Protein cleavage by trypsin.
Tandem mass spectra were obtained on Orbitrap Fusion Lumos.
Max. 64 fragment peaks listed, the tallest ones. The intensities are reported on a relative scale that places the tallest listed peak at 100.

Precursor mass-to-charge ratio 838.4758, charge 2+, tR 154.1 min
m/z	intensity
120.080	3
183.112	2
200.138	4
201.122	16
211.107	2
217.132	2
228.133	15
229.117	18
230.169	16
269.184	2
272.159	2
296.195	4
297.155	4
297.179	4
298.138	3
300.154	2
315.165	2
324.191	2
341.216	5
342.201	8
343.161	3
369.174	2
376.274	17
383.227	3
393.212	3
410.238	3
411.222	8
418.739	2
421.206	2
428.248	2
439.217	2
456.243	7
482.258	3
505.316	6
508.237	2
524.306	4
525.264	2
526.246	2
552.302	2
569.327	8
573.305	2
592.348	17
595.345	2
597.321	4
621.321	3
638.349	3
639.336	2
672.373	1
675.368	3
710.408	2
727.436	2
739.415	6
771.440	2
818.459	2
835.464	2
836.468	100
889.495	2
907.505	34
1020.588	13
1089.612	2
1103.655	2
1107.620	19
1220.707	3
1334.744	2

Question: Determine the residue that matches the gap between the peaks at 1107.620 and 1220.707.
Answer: Measured gap 113.087 versus residue mass 113.084: a match to leucine or isoleucine (L/I).

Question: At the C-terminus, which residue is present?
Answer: Lysine (K).

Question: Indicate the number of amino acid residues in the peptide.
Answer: It has 13 residues.

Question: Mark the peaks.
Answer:
376.274: y1
505.316: y2
592.348: y3
739.415: y4
836.468: y5
907.505: y6
1020.588: y7
1107.620: y8
1220.707: y9
1334.744: y10
229.117: b2
342.201: b3
456.243: b4
569.327: b5
818.459: y5-H2O
889.495: y6-H2O
1089.612: y8-H2O
211.107: b2-H2O
324.191: b3-H2O
439.217: b4-NH3
552.302: b5-NH3
638.349: b6-H2O
639.336: b6-NH3
201.122: a2
428.248: a4
200.138: internal LN-CO
228.133: internal LN
272.159: internal SLA
297.155: internal NLS-H2O
315.165: internal NLS
341.216: internal LLN
120.080: imm(F)
230.169: cleaved tag

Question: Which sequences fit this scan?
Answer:
  DLLNLSLAPFSEK(+229.16) - very strong

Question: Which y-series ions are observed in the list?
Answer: y1, y2, y3, y4, y5, y6, y7, y8, y9 and y10.

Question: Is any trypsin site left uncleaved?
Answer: None were missed.

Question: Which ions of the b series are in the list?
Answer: b2, b3, b4 and b5.